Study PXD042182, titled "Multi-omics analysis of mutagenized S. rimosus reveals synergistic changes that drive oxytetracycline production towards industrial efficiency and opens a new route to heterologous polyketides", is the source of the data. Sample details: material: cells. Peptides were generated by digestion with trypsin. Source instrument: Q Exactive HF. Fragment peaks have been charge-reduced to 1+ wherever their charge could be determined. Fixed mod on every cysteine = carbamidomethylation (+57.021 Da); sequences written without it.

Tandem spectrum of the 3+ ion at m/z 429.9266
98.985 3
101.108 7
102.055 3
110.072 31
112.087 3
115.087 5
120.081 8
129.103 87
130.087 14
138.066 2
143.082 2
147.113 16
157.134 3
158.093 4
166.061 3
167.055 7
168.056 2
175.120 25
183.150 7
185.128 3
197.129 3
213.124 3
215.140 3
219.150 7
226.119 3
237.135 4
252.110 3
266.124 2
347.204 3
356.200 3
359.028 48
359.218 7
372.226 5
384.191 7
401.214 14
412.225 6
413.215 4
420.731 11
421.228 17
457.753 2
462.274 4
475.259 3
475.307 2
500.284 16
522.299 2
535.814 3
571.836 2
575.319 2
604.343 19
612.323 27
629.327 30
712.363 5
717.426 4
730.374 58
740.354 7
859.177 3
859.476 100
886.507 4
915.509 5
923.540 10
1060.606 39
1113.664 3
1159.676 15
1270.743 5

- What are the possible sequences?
  KVHNLRPAPGAK [99%]

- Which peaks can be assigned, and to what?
  a1+ = 101.108, H immonium = 110.072, R-NH3 immonium = 112.087, y1-H2O+ = 129.103, y1-NH3+ = 130.087, y1+ = 147.113, internal-APG = 226.119, y4+ = 372.226, y9++ = 462.274, y10-NH3++ = 522.299, b10++ = 535.814, y11-NH3++ = 571.836, y9+ = 923.540, y10+ = 1060.606, y11+ = 1159.676